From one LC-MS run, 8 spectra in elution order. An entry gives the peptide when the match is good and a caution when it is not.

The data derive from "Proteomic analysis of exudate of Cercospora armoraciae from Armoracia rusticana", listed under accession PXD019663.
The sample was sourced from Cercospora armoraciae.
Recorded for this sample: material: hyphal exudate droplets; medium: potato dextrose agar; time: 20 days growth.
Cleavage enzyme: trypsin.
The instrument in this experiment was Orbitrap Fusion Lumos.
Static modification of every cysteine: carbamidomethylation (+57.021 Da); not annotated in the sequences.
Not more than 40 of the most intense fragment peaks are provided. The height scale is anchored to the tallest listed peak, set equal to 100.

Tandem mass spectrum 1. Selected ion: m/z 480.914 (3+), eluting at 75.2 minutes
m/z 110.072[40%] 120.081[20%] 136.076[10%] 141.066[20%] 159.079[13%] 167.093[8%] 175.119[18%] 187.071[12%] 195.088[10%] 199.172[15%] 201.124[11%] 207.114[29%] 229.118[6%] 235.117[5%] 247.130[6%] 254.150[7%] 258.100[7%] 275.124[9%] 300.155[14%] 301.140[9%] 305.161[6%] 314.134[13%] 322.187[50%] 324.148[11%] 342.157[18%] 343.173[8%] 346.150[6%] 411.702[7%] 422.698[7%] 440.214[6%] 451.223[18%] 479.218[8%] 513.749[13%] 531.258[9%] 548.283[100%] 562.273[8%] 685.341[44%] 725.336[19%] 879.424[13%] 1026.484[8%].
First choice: ADLIFGHHPEFR at M+2
Reliability: 99%
Other candidates: none close
Fragment annotation:
110.072,immonium H
120.081,immonium F
159.079,a_2
167.093,GH-CO internal
175.119,y_1
187.071,b_2
195.088,GH internal
201.124,DL-CO internal
229.118,DL internal
235.117,HP internal
247.130,HH-CO internal
275.124,HH internal
300.155,b_3
305.161,y_2-NH3
322.187,y_2
342.157,FGH internal
343.173,y_5^2
411.702,y_6^2
440.214,y_7^2
451.223,y_3
479.218,FGHH internal
513.749,y_8^2
531.258,y_4-NH3
548.283,y_4
685.341,y_5
879.424,y_7
1026.484,y_8

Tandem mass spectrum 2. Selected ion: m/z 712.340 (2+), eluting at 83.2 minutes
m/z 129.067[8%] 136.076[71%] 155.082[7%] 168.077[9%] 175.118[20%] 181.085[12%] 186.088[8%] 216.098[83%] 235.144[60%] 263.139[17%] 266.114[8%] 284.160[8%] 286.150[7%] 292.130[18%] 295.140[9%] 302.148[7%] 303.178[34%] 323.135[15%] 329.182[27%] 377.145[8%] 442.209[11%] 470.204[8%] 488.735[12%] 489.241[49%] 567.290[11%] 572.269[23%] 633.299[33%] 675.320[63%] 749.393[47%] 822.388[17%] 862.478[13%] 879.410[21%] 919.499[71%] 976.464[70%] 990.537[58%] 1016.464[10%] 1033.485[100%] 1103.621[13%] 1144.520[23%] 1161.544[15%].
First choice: VYQGPGFWGEQR
Reliability: 99%
Other candidates: none close
Fragment annotation:
136.076,immonium Y
155.082,GP internal
175.118,y_1
186.088,QG internal
235.144,a_2
263.139,b_2
286.150,y_2-NH3
292.130,YQ internal
302.148,PGF internal
303.178,y_2
488.735,y_8^2
489.241,y_4
572.269,y_10-H2O^2
675.320,y_5
822.388,y_6
879.410,y_7
976.464,y_8
1016.464,y_9-NH3
1033.485,y_9
1144.520,y_10-NH3
1161.544,y_10

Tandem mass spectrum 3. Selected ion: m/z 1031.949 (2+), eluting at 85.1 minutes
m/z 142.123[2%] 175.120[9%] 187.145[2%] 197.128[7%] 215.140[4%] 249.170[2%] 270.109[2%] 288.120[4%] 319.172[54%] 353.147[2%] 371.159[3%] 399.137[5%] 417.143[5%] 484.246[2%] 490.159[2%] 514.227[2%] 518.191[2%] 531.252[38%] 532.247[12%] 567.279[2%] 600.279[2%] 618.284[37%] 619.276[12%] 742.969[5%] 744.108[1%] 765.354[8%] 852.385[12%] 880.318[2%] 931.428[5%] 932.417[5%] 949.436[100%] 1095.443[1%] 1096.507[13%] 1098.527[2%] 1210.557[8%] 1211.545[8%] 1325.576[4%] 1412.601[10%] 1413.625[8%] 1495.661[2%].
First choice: LTEGTM(ox)SDNFPSFSPDGSR at M+2
Reliability: 99%
Other candidates: none close
Fragment annotation:
175.120,y_1
187.145,a_2
197.128,b_2-H2O
215.140,b_2
270.109,PDG internal
288.120,TEG internal
319.172,y_3
514.227,y_5-NH3
531.252,y_5
600.279,y_6-H2O
618.284,y_6
765.354,y_7
852.385,y_8
931.428,y_9-H2O
932.417,y_9-NH3
949.436,y_9
1096.507,y_10
1210.557,y_11
1325.576,y_12
1412.601,y_13

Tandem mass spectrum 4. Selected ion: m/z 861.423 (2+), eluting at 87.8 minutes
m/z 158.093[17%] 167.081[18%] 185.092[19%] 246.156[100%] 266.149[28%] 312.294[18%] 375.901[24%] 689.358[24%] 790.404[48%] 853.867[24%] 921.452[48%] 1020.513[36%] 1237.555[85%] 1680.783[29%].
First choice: LSPSVGCVMTGSIADAR at M+1
Reliability: 90%
Other candidates: none close
Fragment annotation:
158.093,y_1-NH3
167.081,SP-H2O internal
185.092,SP internal
246.156,y_2
689.358,y_7
790.404,y_8
921.452,y_9
1020.513,y_10
1237.555,y_12

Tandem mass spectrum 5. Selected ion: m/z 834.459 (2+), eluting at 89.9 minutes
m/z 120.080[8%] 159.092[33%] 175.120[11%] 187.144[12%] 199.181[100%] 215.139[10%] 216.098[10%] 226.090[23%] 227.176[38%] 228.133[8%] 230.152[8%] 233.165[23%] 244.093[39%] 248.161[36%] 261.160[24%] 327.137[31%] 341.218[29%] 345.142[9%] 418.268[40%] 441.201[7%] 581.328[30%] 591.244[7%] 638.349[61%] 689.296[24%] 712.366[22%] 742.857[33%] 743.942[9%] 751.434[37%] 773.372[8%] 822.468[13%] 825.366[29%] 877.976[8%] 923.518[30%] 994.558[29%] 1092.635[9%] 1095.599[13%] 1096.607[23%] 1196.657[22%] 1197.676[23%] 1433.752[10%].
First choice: LINETTATALGYGITK at M+2
Reliability: 99%
Other candidates: none close
Fragment annotation:
187.144,IT-CO internal
199.181,a_2
215.139,IT internal
216.098,NE-CO internal
227.176,b_2
228.133,IN internal
230.152,y_2-H2O
244.093,NE internal
248.161,y_2
341.218,b_3
345.142,NET internal
418.268,y_4
581.328,y_5
638.349,y_6
751.434,y_7
822.468,y_8
923.518,y_9
994.558,y_10
1095.599,y_11
1096.607,y_11 iso1
1196.657,y_12

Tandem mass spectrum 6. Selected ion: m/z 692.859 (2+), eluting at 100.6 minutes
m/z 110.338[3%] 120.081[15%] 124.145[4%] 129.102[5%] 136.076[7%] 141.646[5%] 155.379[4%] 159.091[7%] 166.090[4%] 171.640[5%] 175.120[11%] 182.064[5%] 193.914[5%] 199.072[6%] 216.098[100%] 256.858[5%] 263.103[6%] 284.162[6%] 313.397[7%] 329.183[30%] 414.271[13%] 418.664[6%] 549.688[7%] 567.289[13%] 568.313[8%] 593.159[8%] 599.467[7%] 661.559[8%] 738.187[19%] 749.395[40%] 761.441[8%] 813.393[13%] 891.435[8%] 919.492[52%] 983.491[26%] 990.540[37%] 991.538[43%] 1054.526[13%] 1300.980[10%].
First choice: TNLAGIVM(ox)FGSTR at M+2
Reliability: 99%
Other candidates: none close
Fragment annotation:
120.081,immonium F
175.120,y_1
199.072,b_2-NH3
216.098,b_2
329.183,b_3
567.289,y_5
749.395,y_7-CH4SO
813.393,y_7
983.491,y_9
990.540,y_10-CH4SO
991.538,y_10-CH4SO iso1
1054.526,y_10

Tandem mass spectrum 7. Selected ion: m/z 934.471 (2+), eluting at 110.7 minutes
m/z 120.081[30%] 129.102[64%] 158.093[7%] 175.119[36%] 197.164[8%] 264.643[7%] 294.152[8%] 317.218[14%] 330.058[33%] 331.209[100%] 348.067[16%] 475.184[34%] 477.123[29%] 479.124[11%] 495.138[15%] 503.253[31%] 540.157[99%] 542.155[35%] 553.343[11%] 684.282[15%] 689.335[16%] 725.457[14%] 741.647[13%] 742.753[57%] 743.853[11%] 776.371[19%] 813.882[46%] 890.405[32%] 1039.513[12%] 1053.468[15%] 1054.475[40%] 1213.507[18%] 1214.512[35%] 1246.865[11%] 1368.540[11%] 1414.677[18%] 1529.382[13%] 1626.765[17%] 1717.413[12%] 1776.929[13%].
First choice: KLPDFDIWYDVHGIK + a sodium ion in place of a proton (+21.982 Da) (site open)
Reliability: 40%
Other candidates: another sequence or form (60%)
Fragment annotation:
120.081,immonium F
129.102,y_1-H2O
317.218,y_3
553.343,y_5
776.371,b_12^2
813.882,y_13^2
1039.513,y_8
1414.677,b_11
1626.765,y_13

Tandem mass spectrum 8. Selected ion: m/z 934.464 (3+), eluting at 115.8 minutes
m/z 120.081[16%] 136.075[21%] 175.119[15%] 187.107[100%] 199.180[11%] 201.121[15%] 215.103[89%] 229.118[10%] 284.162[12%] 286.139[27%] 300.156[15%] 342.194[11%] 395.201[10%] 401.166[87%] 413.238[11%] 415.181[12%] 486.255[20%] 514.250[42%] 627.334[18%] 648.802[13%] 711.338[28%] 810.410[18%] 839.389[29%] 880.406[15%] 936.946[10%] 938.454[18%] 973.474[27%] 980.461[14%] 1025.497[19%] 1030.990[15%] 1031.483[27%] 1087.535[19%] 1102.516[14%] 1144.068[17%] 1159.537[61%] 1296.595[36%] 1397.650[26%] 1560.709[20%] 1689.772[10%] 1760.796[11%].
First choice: DVADIILTSIAQYTHGEYVSTQGYR at M+1
Reliability: 99%
Other candidates: none close
Fragment annotation:
136.075,immonium Y
175.119,y_1
187.107,a_2
201.121,SI internal
215.103,b_2
229.118,DI internal
286.139,b_3
300.156,ADI internal
395.201,y_3
401.166,b_4
413.238,ADII internal
486.255,a_5
514.250,b_5
627.334,b_6
648.802,y_11^2
711.338,y_6
810.410,y_7
880.406,y_15^2
936.946,y_16^2
973.474,y_8
980.461,y_17^2
1030.990,y_18^2
1031.483,y_18^2 iso1
1087.535,y_19^2
1102.516,y_9
1144.068,y_20^2
1159.537,y_10
1296.595,y_11
1397.650,y_12
1560.709,y_13